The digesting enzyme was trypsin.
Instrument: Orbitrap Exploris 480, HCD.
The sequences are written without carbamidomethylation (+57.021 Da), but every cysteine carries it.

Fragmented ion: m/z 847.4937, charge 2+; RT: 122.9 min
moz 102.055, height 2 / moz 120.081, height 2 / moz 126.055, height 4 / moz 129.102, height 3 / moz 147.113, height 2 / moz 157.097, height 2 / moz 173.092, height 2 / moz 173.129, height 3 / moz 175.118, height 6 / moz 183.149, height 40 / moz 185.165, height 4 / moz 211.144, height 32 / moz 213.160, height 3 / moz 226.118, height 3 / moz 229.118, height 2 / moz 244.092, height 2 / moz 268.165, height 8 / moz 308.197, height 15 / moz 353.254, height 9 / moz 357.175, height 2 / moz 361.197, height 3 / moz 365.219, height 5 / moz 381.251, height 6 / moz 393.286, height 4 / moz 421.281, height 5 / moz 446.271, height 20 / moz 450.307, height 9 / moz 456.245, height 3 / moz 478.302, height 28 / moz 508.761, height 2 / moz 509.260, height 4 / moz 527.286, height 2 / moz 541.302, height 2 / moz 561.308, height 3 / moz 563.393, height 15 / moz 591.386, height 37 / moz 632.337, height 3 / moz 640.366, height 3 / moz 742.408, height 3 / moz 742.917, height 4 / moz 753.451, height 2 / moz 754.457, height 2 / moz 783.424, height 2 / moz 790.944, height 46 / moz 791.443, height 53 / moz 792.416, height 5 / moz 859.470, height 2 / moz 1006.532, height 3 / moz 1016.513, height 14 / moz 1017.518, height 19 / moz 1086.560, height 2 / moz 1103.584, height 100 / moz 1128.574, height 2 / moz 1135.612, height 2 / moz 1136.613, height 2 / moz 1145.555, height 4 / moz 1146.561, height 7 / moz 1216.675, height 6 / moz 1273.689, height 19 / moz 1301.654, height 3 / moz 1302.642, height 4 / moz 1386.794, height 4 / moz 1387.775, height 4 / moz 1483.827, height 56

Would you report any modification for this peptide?
No, none.

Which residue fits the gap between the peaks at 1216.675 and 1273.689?
The separation is 57.014, consistent with glycine (G) at residue mass 57.021.

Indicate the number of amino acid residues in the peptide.
A total of 16 residues.

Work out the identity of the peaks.
y1 +R: 175.118
y4 +GTL: 446.271
y6 +AD: 632.337
y8 +NI: 859.470
y9 +F: 1006.532
y10 +P: 1103.584
y11 +I: 1216.675
y12 +G: 1273.689
y14 +PL: 1483.827
y15 2+ +P: 790.944
b2 +LP: 211.144
b3 +P: 308.197
b4 +L: 421.281
b5 +G: 478.302
b6 +I: 591.386
y10-NH3: 1086.560
a2: 183.149
a4: 393.286
a5: 450.307
a6: 563.393
int(ADG): 244.092
int(PLG): 268.165
int(IADG): 357.175
int(PPLG): 365.219
int(PLGI): 381.251
F immonium: 120.081
y15 2+ iso1: 791.443

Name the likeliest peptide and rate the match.
LPPLGIPFNIADGTLR [90%]
Another precursor seems to contribute: VLDGAIALLDANAGVEPQTETVWR (3+, m/z 846.78): b2 213.160, y2 361.197, b5 456.245, b7 640.366, b8 753.451, y8 1016.513, y9 1145.555, y11 1301.654